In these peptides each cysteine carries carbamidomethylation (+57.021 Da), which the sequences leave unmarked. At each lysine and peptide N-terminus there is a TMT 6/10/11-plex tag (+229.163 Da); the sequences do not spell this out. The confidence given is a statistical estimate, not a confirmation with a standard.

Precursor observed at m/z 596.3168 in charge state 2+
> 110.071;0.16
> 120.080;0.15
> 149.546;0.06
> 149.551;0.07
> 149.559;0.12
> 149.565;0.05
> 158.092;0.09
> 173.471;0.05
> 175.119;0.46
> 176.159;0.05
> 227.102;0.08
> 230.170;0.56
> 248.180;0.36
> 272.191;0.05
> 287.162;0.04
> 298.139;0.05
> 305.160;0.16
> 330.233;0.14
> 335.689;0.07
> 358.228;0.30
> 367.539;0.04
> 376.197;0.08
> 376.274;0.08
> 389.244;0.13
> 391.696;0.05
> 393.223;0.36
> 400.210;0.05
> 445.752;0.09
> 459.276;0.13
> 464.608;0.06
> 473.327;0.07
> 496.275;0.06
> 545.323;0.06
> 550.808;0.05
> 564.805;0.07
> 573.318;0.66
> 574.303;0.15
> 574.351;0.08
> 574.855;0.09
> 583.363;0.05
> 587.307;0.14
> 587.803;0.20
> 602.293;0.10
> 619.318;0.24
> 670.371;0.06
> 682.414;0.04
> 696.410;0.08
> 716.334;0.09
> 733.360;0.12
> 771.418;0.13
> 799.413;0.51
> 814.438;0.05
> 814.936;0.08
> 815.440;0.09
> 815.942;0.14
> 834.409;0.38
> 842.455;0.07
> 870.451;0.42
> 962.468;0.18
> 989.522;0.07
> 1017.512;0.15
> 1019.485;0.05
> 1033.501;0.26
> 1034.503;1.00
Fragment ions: 175.119 = y1, 393.223 = y3, 619.318 = y5, 733.360 = y6, 834.409 = y7, 358.228 = b1, 459.276 = b2, 573.318 = b3, 670.371 = b4, 799.413 = b5, 870.451 = b6, 1017.512 = b7, 158.092 = y1-NH3, 305.160 = y2-NH3, 376.197 = y3-NH3, 602.293 = y5-NH3, 716.334 = y6-NH3, 330.233 = a1, 545.323 = a3, 771.418 = a5, 842.455 = a6, 989.522 = a7, 587.307 = p-H2O++, 587.803 = p-NH3++, 227.102 = int(PE), 298.139 = int(PEA), 120.080 = imm(F), 230.170 = cleaved tag
Likeliest peptide: QTNPEAFR
Reliability: 99%
Formula: C49[13C]4H83N14[15N]O16
Error: -4.7 ppm
Explained intensity: 59%
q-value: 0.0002
Source protein: Mitochondrial carrier protein (CTHT_0007260, G0RYM9)
Position in protein: 153-160
Species: Chaetomium thermophilum
Order taken from the database: none

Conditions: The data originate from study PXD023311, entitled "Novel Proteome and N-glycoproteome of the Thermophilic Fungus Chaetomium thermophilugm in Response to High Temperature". The sample originates from Thermochaetoides thermophila. Sample conditions: strain: CGMCC 3.17990; material: mycelium; medium: CCM medium; time: 3 days growth; temperature: 30, 50 and 55 °C mixed in one TMT set; fraction: 14. Digestion enzyme: trypsin. Spectra from Q Exactive Plus, fragmentation method HCD.